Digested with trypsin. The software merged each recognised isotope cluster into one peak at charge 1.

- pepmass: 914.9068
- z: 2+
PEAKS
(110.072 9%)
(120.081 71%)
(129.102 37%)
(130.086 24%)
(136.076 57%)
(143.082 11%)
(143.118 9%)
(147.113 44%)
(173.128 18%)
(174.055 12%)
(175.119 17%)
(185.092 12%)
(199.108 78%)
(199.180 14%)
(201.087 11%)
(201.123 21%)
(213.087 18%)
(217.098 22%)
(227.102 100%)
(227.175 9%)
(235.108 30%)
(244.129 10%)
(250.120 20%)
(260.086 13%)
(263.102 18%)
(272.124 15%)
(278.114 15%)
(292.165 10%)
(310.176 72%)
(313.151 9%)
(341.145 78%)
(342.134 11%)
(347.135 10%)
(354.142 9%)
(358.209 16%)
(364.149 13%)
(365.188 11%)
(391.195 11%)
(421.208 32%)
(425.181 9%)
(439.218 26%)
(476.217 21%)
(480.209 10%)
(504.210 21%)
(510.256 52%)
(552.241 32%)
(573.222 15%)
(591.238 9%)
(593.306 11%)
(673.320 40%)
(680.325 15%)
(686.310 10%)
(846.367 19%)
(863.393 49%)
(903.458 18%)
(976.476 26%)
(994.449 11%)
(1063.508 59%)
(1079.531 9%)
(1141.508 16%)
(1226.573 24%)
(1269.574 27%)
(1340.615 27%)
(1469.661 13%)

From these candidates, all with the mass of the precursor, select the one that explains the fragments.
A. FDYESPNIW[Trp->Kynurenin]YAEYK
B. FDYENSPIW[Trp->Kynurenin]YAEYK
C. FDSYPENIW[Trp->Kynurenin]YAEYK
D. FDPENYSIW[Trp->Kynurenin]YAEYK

The answer is FDPENYSIW[Trp->Kynurenin]YAEYK, option D. Matches among the b and y ions: 8 for A, 8 for B, 8 for C and 12 for D.

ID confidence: 0.90
Annotated peaks: 120.08 = immonium F, 129.10 = y1-H2O, 130.09 = y1-NH3, 136.08 = immonium Y, 147.11 = y1, 173.13 = int SI-CO, 185.09 = int DP-CO, 199.11 = int PE-CO, 201.09 = int AE, 201.12 = int SI, 213.09 = int DP, 227.10 = int PE, 235.11 = a2, 250.12 = int NY-CO, 263.10 = b2, 278.11 = int NY, 292.17 = y2-H2O, 310.18 = y2, 341.15 = int PEN, 354.14 = int W[Trp->Kynurenin]Y, 364.15 = int YAE, 391.20 = int SIW[Trp->Kynurenin], 421.21 = y3-H2O, 425.18 = int W[Trp->Kynurenin]YA, 439.22 = y3, 504.21 = int PENY, 510.26 = y4, 591.24 = int PENYS, 673.32 = y5, 846.37 = y6-NH3, 863.39 = y6, 976.48 = y7, 1063.51 = y8, 1226.57 = y9, 1340.62 = y10, 1469.66 = y11